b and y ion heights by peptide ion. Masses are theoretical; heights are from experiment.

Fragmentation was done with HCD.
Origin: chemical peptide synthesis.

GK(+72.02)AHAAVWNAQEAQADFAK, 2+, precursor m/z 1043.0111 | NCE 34
147.113|40.8 [y1]
218.150|58.4 [y2]
258.145|46.9 [b2]
329.182|41.2 [b3]
365.218|53.4 [y3]
466.241|76.1 [b4]
480.245|25.4 [y4]
537.278|78.4 [b5]
551.282|41.9 [y5]
608.315|98.8 [b6]
679.341|30.6 [y6]
707.383|100.0 [b7]
750.378|30.9 [y7]
878.924|20.9 [y16^2+]
879.421|35.1 [y8]
893.463|28.1 [b8]
1007.479|29.2 [y9]
1007.506|29.2 [b9]
1078.516|51.1 [y10]
1078.543|51.1 [b10]
1192.559|41.6 [y11]
1206.601|23.6 [b11]
1335.644|33.1 [b12]
1378.639|63.4 [y12]
1406.681|19.0 [b13]
1477.707|25.7 [y13]
1548.744|43.8 [y14]
1619.781|23.7 [y15]

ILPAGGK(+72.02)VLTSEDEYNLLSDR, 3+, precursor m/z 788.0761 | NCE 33
175.119|67.8 [y1]
227.175|35.2 [b2]
290.146|14.7 [y2]
377.178|93.4 [y3]
490.262|100.0 [y4]
603.346|45.2 [y5]
709.424|20.5 [b7]
717.389|83.7 [y6]
808.493|32.7 [b8]
880.441|88.1 [b16^2+]
880.452|88.1 [y7]
921.577|12.8 [b9]
1009.495|52.1 [y8]
1068.526|9.2 [y19^2+]
1124.522|64.3 [y9]
1253.564|34.1 [y10]
1340.596|62.1 [y11]
1441.644|47.2 [y12]
1482.769|9.0 [b14]
1554.728|23.9 [y13]
1653.797|9.1 [y14]

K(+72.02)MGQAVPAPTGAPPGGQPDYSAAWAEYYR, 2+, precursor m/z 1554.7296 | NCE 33
175.119|57.0 [y1]
332.164|53.3 [b2]
338.182|28.1 [y2]
501.246|58.1 [y3]
517.244|55.8 [b4]
588.281|100.0 [b5]
687.349|65.1 [b6]
688.356|38.2 [b14^2+]
701.325|52.6 [y5]
958.442|30.8 [y7]
964.434|50.8 [y17^2+]
1116.511|34.0 [y9]
1279.574|72.4 [y10]
1491.654|42.1 [y12]

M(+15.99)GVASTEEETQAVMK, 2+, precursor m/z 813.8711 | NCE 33
147.113|17.2 [y1]
205.064|50.5 [b2]
278.153|14.5 [y2]
304.133|100.0 [b3]
375.170|12.2 [b4]
377.222|9.7 [y3]
448.259|11.3 [y4]
576.317|8.8 [y5]
677.365|10.5 [y6]
806.408|11.5 [y7]
935.450|14.9 [y8]
1064.493|13.0 [y9]
1165.541|28.2 [y10]
1252.573|49.8 [y11]
1323.610|50.5 [y12]

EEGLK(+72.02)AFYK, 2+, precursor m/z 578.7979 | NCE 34
147.113|37.1 [y1]
259.092|10.5 [b2]
310.176|59.1 [y2]
316.114|6.3 [b3]
364.703|7.8 [y5^2+]
421.245|6.7 [y6^2+]
449.755|2.1 [y7^2+]
457.245|46.4 [y3]
528.282|85.7 [y4]
700.351|1.4 [b6]
728.398|100.0 [y5]
841.482|8.8 [y6]
898.503|63.9 [y7]
1027.546|3.3 [y8]

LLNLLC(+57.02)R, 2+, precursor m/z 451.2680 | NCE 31
175.119|33.4 [y1]
227.175|18.6 [b2]
281.163|1.1 [y4^2+]
335.150|9.1 [y2]
338.184|2.5 [y5^2+]
341.218|12.5 [b3]
448.234|20.0 [y3]
454.302|0.5 [b4]
561.318|13.9 [y4]
675.361|100.0 [y5]
788.445|20.5 [y6]

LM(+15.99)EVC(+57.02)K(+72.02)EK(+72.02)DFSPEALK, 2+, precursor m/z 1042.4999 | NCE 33
147.113|34.0 [y1]
260.197|18.0 [y2]
261.127|41.1 [b2]
331.234|20.7 [y3]
390.169|67.6 [b3]
489.238|19.6 [b4]
557.329|100.0 [y5]
644.361|37.5 [y6]
791.430|23.1 [y7]
906.457|44.6 [y8]
1106.573|46.3 [y9]
1235.615|38.4 [y10]
1435.731|35.1 [y11]

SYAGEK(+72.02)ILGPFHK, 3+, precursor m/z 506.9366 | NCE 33
147.113|26.5 [y1]
251.103|41.0 [b2]
264.650|3.4 [y4^2+]
284.172|30.2 [y2]
293.161|5.7 [y5^2+]
322.140|7.7 [b3]
431.240|5.8 [y3]
506.303|4.9 [y8^2+]
528.293|27.9 [y4]
585.314|100.0 [y5]
599.335|12.4 [y10^2+]
634.854|12.7 [y11^2+]
698.398|98.9 [y6]
708.320|3.6 [b6]
811.482|37.5 [y7]
1011.599|15.7 [y8]
1140.641|3.5 [y9]

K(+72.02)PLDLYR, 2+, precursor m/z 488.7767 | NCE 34
175.119|19.3 [y1]
298.176|6.6 [b2]
338.182|5.6 [y2]
388.719|27.2 [y6^2+]
411.260|9.8 [b3]
451.266|25.9 [y3]
526.287|2.7 [b4]
566.293|34.9 [y4]
639.371|1.5 [b5]
679.377|45.0 [y5]
776.430|100.0 [y6]

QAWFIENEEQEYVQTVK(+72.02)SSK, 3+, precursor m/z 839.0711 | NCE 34
147.113|90.6 [y1]
200.103|37.7 [b2]
234.145|26.6 [y2]
321.177|85.7 [y3]
386.182|39.5 [b3]
425.237|14.0 [y7^2+]
521.293|100.0 [y4]
533.251|33.0 [b4]
620.361|44.9 [y5]
646.335|29.8 [b5]
721.409|71.1 [y6]
849.468|87.6 [y7]
889.420|28.5 [b7]
948.536|72.7 [y8]
1018.463|16.1 [b8]
1111.599|65.1 [y9]
1240.642|38.5 [y10]

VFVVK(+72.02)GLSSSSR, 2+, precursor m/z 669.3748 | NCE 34
175.119|22.3 [y1]
247.144|81.0 [b2]
262.151|22.6 [y2]
346.213|34.2 [b3]
349.183|3.0 [y3]
436.215|8.1 [y4]
445.281|3.4 [b4]
447.238|5.8 [y8^2+]
496.772|3.1 [y9^2+]
523.247|20.3 [y5]
582.319|4.3 [b11^2+]
636.331|11.5 [y6]
645.397|1.4 [b5]
693.353|100.0 [y7]
702.419|1.2 [b6]
893.469|77.8 [y8]
992.537|63.3 [y9]
1091.605|38.1 [y10]
1238.674|2.9 [y11]

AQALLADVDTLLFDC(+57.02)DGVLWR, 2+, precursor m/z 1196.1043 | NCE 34
175.119|29.2 [y1]
200.103|56.3 [b2]
271.140|100.0 [b3]
361.198|12.4 [y2]
384.224|28.1 [b4]
474.282|11.6 [y3]
497.308|9.8 [b5]
568.345|5.6 [b6]
630.372|88.9 [y5]
683.372|4.0 [b7]
745.399|3.9 [y6]
905.430|49.4 [y7]
1020.457|24.6 [y8]
1167.525|41.7 [y9]
1280.609|32.3 [y10]
1393.693|12.8 [y11]
1494.741|28.8 [y12]
1609.768|31.5 [y13]
1708.836|12.9 [y14]
1823.863|17.1 [y15]
1894.900|18.7 [y16]

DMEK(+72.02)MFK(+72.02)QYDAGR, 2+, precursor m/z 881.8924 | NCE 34
175.119|31.3 [y1]
232.140|15.8 [y2]
247.075|21.8 [b2]
303.178|62.6 [y3]
376.117|16.0 [b3]
418.204|26.5 [y4]
576.233|26.7 [b4]
581.268|34.3 [y5]
709.326|48.1 [y6]
909.442|72.7 [y7]
1056.511|100.0 [y8]
1187.551|96.5 [y9]
1387.667|21.4 [y10]
1516.710|5.1 [y11]

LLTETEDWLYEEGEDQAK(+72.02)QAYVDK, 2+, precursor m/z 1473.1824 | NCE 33
147.113|58.0 [y1]
227.175|24.5 [b2]
262.140|100.0 [y2]
361.208|69.7 [y3]
524.271|64.0 [y4]
595.309|74.3 [y5]
723.367|58.9 [y6]
923.483|86.4 [y7]
988.462|34.2 [b8]
1423.670|51.5 [y12]
1681.755|29.7 [y14]